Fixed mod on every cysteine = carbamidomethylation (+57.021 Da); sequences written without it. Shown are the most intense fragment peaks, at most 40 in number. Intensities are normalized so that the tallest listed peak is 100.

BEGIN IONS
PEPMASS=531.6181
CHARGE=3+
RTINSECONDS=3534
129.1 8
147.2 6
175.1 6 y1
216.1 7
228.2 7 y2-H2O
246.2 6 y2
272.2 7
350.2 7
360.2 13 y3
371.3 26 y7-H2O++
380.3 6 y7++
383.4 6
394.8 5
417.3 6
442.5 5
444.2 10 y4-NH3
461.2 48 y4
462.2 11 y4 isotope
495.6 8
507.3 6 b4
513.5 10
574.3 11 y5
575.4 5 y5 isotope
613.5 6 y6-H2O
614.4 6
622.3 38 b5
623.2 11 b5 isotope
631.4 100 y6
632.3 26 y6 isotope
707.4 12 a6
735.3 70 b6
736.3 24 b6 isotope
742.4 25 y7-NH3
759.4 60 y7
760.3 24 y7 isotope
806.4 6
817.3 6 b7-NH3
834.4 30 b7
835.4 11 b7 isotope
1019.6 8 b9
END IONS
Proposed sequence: KYNTDIVQGLTNAR
Estimated confidence: secure
Next best: none
Mods: none
Chemical formula: C68H113N21O23
Calculated monoisotopic mass: 1591.8318 Da
Precursor error: +0.4 ppm
Bond coverage: 10 of 13
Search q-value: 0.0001
Protein match: Sodium/potassium-transporting ATPase subunit alpha (atp1a3a, Q6P271)
Position in protein: 54-67

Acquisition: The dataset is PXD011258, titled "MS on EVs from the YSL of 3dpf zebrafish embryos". The sample was taken from Danio rerio. The peptides come from proteins digested with trypsin. Spectra from LTQ Orbitrap, fragmentation method HCD. Low-resolution MS/MS; allow 0.5 m/z on fragment masses.